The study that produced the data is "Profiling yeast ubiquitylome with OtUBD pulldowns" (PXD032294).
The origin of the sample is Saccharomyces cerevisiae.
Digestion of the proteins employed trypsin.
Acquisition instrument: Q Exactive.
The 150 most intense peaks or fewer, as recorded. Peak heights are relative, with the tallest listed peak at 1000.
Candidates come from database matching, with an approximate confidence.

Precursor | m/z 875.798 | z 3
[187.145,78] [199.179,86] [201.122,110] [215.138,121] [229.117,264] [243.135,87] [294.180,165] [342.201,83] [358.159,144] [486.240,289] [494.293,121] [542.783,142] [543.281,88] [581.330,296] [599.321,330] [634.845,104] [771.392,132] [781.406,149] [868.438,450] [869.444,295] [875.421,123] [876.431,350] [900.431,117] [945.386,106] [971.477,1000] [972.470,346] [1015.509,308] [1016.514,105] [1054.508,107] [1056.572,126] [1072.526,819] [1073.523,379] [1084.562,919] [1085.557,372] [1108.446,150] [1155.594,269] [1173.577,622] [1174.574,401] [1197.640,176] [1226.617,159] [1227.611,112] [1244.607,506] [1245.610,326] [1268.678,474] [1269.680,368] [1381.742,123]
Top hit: LRDIGTDEAILALATGFSAESSLFK
Probability: 0.99
Alternative assignments: none
PTMs: none | Calculated mass: 2624.3697 Da | Matched intensity: 83% | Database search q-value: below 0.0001 | Precursor neutral mass: 2624.372 Da | Residues whose order the peaks leave open: L1-D7, A19-E20, S22-L23, F24-K25
Peak annotations:
internal SL	201.122
internal DI	229.117
y2	294.180
b9(2+)	486.240
y4	494.293
b10(2+)	542.783
b10(2+) M+1	543.281
y5	581.330
b11(2+)	599.321
b12(2+)	634.845
b7	771.392
y7	781.406
y8	868.438
y8 M+1	869.444
b8	900.431
b9	971.477
y9	1015.509
y9 M+1	1016.514
y10-H2O	1054.508
y10	1072.526
y10 M+1	1073.523
b10	1084.562
b10 M+1	1085.557
y11	1173.577
y11 M+1	1174.574
b11	1197.640
y12-H2O	1226.617
y12-H2O M+1	1227.611
y12	1244.607
y12 M+1	1245.610
b12	1268.678
b12 M+1	1269.680
b13	1381.742